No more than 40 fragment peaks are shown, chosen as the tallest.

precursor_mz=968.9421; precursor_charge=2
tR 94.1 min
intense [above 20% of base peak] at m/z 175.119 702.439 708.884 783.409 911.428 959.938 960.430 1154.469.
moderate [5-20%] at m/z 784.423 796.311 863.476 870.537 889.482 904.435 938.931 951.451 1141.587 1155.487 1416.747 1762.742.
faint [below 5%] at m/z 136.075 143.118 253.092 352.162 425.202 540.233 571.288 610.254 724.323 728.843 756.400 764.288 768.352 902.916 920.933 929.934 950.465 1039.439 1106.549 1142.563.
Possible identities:
#1 DHVEEADRSDQGFYIR, probability 0.99
Formula: C82H121N25O30; Monoisotopic mass: 1935.8711 Da; Bonds covered: 9 of 15; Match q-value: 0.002
Explained peaks: 136.075 is imm(Y); 175.119 is y1; 253.092 is b2; 352.162 is b3; 571.288 is y9++; 610.254 is b5; 728.843 is y12++; 783.409 is y6; 796.311 is b7; 902.916 is y15-NH3++; 911.428 is y15++; 959.938 is precursor-H2O++; 960.430 is precursor-NH3++; 1039.439 is b9; 1141.587 is y9; 1154.469 is b10; 1762.742 is b15

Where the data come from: Sample conditions: organism: Synechococcus; treatment: cyanophage infection. Protein cleavage by trypsin. MS2 spectra: HCD, acquired on Q Exactive.